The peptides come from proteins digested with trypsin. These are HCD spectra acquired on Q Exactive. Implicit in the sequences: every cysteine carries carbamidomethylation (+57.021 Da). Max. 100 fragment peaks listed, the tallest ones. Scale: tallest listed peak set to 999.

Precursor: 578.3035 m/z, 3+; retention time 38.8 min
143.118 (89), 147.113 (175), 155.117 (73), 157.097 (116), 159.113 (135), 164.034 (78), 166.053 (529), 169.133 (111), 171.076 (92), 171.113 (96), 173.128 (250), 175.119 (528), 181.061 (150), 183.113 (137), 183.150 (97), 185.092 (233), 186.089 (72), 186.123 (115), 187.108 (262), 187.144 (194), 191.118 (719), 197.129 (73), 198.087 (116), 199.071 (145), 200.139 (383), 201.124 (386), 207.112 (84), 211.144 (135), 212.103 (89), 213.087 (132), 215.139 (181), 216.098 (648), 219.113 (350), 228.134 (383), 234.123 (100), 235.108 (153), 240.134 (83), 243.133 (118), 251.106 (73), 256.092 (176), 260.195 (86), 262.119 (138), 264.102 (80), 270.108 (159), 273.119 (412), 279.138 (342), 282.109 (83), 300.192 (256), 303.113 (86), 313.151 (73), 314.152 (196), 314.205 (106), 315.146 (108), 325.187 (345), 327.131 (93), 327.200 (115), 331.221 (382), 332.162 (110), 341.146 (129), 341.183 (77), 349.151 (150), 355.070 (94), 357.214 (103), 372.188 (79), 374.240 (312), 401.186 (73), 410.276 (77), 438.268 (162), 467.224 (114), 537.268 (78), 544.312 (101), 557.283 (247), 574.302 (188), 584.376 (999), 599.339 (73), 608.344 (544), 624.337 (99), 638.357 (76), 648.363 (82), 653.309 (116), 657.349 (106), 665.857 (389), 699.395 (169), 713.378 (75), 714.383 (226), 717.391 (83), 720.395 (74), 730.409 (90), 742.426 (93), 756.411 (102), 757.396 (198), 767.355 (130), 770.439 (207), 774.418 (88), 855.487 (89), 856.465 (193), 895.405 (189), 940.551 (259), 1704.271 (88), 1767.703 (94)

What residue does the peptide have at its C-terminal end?
R, arginine.

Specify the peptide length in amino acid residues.
Peptide length = 17 residues.

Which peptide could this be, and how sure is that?
AFSPDGATLVTVGADRR (99%)

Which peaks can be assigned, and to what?
- 175.119: y1
- 191.118: a2
- 219.113: b2
- 228.134: internal VGA
- 270.108: internal PDG
- 300.192: internal VTV
- 314.152: internal FSP-H2O
- 314.205: internal TLV
- 331.221: y2
- 332.162: internal FSP
- 341.146: internal PDGA
- 357.214: internal VTVG
- 544.312: y10++
- 557.283: y5-NH3
- 574.302: y5
- 599.339: y12-H2O++
- 608.344: y12++
- 657.349: y13-NH3++
- 665.857: y13++
- 714.383: y14++
- 756.411: y7-H2O
- 757.396: y7-NH3
- 774.418: y7
- 855.487: y8-H2O
- 856.465: y8-NH3

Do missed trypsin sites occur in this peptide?
Uncut after R16; total 1.